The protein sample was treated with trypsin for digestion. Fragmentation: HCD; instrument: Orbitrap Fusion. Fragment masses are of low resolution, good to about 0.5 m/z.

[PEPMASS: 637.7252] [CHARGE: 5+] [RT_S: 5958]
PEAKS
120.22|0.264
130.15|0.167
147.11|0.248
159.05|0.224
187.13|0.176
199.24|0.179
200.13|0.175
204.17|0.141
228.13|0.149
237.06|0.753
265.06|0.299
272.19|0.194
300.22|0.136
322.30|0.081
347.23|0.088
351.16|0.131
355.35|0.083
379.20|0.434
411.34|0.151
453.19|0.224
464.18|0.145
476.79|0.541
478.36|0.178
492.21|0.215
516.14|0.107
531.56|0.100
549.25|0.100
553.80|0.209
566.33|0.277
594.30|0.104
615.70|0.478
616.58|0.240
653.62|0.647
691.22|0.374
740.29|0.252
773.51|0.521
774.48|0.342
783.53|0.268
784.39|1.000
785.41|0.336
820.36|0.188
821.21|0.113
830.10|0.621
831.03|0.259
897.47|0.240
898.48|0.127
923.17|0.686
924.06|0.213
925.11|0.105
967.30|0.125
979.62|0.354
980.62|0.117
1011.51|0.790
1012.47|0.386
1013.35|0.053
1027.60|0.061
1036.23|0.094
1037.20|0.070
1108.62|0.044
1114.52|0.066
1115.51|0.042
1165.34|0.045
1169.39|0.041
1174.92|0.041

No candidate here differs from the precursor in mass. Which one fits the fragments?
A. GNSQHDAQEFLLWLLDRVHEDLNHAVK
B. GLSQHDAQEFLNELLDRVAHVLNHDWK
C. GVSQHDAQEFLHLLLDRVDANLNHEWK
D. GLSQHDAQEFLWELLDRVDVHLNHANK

A

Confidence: very high
Peaks accounted for: 120.22 F immonium, 130.15 y1-NH3 or b3 2+, 147.11 y1, 159.05 W immonium, 228.13 y2-H2O or y4 2+, 300.22 y3-NH3, 516.14 y13 3+, 553.80 y14 3+, 615.70 y15 3+, 653.62 y16 3+, 691.22 y17 3+, 740.29 y18 3+, 773.51 y13 2+, 820.36 b14 2+ or b8-H2O, 830.10 y14 2+, 923.17 y15 2+, 967.30 b9, 979.62 y16 2+, 1036.23 y17 2+, 1114.52 b10, 1115.51 b10 iso1, 1165.34 y19-H2O 2+